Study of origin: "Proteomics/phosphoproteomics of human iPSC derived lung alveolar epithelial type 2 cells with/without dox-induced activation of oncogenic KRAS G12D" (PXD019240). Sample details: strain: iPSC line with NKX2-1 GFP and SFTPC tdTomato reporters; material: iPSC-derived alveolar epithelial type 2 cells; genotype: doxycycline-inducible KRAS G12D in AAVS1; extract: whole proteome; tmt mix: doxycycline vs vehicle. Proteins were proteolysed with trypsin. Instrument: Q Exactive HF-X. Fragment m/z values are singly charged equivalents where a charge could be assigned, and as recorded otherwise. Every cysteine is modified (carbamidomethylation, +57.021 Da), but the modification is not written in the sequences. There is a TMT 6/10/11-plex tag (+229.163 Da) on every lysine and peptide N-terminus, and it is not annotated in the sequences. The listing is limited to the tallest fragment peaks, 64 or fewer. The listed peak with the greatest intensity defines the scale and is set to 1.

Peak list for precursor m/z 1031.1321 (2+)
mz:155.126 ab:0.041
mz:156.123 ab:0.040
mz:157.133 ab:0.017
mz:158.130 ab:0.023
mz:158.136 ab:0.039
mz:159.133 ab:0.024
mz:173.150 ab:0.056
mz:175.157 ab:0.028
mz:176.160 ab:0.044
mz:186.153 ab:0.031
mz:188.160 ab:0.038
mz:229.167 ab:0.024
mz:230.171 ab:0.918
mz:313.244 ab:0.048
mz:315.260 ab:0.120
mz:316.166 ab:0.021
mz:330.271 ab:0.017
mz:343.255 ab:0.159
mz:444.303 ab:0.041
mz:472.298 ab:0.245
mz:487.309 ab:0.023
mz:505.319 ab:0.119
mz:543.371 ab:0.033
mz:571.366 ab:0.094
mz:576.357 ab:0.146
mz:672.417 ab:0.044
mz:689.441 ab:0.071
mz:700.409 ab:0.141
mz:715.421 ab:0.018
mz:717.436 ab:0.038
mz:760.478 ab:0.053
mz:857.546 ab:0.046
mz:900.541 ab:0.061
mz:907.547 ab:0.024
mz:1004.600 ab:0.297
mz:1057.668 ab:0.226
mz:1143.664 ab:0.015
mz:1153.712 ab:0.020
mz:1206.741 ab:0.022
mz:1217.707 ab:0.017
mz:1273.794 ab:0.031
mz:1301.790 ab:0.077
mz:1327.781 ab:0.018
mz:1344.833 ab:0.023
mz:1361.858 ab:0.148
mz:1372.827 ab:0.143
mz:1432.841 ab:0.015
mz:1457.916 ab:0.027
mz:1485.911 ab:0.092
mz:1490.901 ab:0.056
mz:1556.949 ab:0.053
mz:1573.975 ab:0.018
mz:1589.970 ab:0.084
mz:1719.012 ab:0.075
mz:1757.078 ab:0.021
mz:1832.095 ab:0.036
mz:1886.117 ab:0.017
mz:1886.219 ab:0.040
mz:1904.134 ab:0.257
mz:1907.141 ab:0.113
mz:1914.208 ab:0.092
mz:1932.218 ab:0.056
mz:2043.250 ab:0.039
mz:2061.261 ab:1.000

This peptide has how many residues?
Its length is 12 residues.

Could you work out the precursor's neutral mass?
M = (m/z − 1.00728) × 2 = 2060.250 Da.

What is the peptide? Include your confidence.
{"IEVEKPFAIAKE": "99%"}

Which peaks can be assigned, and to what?
cleaved tag 230.171
a1+ 315.260
internal PFA 316.166
b1+ 343.255
a2+ 444.303
b2+ 472.298
y2-H2O+ 487.309
y2+ 505.319
a3+ 543.371
b3+ 571.366
y3+ 576.357
y4-NH3+ 672.417
y4+ 689.441
b4+ 700.409
internal EVEK 715.421
y5+ 760.478
internal PFAIAK 857.546
y6+ 907.547
y7+ 1004.600
b5+ 1057.668
a7+ 1273.794
b7+ 1301.790
y8-NH3+ 1344.833
y8+ 1361.858
b8+ 1372.827
a9+ 1457.916
b9+ 1485.911
y9+ 1490.901
b10+ 1556.949
y10+ 1589.970
y11+ 1719.012
a11+ 1886.219
b11+ 1914.208
p+ 2061.261

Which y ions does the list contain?
y2, y3, y4, y5, y6, y7, y8, y9, y10 and y11.

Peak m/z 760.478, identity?
At m/z 760.478 the ion is y5+, which denotes the last 5 residues (AIAKE), charge 1+.